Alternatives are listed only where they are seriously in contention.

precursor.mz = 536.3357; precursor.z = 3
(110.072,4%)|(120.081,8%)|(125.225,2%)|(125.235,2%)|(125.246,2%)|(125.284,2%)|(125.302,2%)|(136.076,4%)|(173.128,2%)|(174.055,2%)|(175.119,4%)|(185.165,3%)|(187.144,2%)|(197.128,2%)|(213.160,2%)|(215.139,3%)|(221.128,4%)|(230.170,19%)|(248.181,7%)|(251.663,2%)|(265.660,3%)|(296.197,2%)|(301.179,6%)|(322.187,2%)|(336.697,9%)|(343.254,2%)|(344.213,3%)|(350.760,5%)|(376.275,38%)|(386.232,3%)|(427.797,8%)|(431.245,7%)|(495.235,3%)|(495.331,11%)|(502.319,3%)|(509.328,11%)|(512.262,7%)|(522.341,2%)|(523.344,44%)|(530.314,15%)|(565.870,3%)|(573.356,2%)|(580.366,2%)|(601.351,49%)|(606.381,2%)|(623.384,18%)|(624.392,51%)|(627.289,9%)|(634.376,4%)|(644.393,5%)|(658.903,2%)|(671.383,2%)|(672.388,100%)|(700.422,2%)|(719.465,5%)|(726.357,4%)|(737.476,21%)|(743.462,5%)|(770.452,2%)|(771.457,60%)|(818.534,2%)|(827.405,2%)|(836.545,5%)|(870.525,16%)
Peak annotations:
mz,ion
120.08,F immonium
185.17,VL-CO internal
187.14,LT-CO internal
197.13,LT-H2O internal
213.16,VL internal
215.14,LT internal
230.17,cleaved tag
344.21,b1
376.28,y1
431.25,b2
502.32,a3
523.34,y2
530.31,b3
573.36,a4
580.37,y9-NH3^2+
601.35,b4
606.38,y3-H2O
624.39,y3
644.39,a5
672.39,b5
719.47,y4-H2O
737.48,y4
743.46,a6
771.46,b6
818.53,y5-H2O
836.55,y5
870.53,b7
Ranking:
1. (tmt)-NSVAAVVLTFK(tmt) - 99%
Modifications: a TMT 6/10/11-plex tag on the N-terminus and a TMT 6/10/11-plex tag on K11 | Elemental formula: C69[13C]8H129N15[15N]2O19 | Calculated mass: 1605.9860 Da | Error: -0.4 ppm | From protein: Glucose-6-phosphate 1-dehydrogenase (A0A8C4Z7F6) | Position in protein: 198-208 | Precursor neutral mass: 1605.985 Da | Stretches of unproven order: none

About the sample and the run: Sample organism: Gadus morhua. Recorded for this sample: material: liver. Protein digestion was performed with trypsin. Instrument: Q Exactive; fragmentation: HCD.